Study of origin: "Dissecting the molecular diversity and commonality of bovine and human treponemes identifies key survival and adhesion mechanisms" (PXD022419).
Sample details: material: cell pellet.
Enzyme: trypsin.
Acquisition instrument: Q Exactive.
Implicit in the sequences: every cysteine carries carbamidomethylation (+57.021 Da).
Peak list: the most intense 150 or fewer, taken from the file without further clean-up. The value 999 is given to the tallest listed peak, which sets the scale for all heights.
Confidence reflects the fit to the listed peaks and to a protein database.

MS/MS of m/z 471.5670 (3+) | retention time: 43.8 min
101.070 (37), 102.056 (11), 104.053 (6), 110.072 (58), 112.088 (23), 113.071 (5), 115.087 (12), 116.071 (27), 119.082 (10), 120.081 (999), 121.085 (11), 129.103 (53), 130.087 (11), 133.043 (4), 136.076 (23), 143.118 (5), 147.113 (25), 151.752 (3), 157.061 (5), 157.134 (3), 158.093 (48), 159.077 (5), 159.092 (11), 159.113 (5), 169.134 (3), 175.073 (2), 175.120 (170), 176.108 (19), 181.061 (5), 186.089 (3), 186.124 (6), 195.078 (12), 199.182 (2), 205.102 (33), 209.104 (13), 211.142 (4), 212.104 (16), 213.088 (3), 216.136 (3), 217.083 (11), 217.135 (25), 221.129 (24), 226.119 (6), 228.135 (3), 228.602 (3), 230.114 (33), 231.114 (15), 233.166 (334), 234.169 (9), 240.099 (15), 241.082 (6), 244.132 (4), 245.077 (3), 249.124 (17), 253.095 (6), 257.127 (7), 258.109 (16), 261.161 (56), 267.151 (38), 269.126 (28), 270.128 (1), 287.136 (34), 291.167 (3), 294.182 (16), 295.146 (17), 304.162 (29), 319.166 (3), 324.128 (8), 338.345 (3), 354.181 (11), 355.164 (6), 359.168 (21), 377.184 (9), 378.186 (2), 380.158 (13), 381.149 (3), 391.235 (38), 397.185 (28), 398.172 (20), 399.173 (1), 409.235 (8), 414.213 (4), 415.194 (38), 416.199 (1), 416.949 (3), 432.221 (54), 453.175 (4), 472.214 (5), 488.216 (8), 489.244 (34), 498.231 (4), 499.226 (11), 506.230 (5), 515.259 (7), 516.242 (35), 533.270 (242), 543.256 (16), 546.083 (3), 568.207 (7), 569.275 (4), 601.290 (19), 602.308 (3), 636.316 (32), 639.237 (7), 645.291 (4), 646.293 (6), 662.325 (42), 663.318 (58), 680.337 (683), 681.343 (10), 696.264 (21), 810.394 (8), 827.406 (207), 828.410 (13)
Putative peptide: DEAHDAGLNVPFK
Chance of being right: 0.90
Not ruled out: nothing close
Calculated mass: 1411.6732 Da; Precursor error: +4.2 ppm; Share of listed intensity explained: 30%; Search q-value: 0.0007; Protein: Tyrosine phenol-lyase (tpl, A0A0B7GY79); Location: 149-161
Fragment ions: y1 147.11, y2 294.18, y3 391.24, b2 245.08, b4 453.18, b5 568.21, b6 639.24, b7 696.26, y1-H2O 129.10, y1-NH3 130.09, a2 217.08, internal AHD 324.13, internal HDAG 381.15, immonium E 102.06, immonium H 110.07, immonium F 120.08, immonium F M+1 121.09